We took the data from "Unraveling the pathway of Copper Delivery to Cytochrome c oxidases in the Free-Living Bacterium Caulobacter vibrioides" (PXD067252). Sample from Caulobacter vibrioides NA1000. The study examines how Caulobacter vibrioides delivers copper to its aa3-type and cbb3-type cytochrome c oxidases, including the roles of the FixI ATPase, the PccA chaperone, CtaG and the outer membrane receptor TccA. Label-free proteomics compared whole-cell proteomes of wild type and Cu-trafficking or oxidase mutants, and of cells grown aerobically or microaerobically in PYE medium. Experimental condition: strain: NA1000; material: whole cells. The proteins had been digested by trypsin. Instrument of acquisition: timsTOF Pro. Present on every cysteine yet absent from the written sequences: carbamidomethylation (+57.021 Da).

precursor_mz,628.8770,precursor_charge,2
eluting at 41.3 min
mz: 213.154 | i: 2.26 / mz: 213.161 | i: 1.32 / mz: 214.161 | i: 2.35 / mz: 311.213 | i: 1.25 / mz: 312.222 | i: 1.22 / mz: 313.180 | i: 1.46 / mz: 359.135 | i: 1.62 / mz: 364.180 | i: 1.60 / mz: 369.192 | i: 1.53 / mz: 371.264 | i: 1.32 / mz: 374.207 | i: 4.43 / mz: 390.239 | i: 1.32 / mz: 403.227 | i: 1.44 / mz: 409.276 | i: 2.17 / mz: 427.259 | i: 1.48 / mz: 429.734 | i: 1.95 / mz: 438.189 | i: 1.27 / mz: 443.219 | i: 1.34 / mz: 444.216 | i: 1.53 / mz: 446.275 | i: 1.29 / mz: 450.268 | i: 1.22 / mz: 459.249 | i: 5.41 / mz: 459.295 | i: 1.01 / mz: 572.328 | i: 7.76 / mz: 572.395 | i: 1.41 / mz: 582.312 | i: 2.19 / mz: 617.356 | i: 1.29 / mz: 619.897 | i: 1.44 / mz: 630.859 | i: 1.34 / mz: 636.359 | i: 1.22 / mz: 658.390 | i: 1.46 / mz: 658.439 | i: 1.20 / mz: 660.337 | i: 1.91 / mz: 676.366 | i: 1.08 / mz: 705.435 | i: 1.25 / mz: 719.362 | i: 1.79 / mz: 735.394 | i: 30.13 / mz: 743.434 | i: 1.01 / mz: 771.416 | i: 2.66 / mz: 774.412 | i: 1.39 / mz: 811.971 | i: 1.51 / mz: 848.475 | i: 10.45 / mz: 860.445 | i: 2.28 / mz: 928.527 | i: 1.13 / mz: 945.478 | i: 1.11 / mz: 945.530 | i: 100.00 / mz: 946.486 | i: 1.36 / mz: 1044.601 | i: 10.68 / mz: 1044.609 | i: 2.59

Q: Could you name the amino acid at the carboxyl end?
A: Arginine (R).

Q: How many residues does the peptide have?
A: Length: 10 residues.

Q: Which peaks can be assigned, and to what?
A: b2 = 213.16 | b3 = 312.22 | int. PIY = 374.21 | int. IYI = 390.24 | b4 = 409.28 | y3 = 459.25 | y4 = 572.33 | y5 = 735.39 | int. PIYIFH = 771.42 | y6 = 848.48 | y7 = 945.53 | y8 = 1044.60

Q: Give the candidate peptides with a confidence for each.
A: VIVPIYIFHR
Certainty: 99%
Other possibilities: none found

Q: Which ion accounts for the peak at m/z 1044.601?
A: For m/z 1044.601, the assignment is y8: the last 8 residues (VPIYIFHR), charge 1+.

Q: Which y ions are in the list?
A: y3, y4, y5, y6, y7 and y8.

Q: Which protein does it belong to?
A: Zinc-dependent metalloprotease, MMP subfamily 2 (CCNA_03467, A0A0H3CF07), residues 579 to 588.

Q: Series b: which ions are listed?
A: b2, b3 and b4.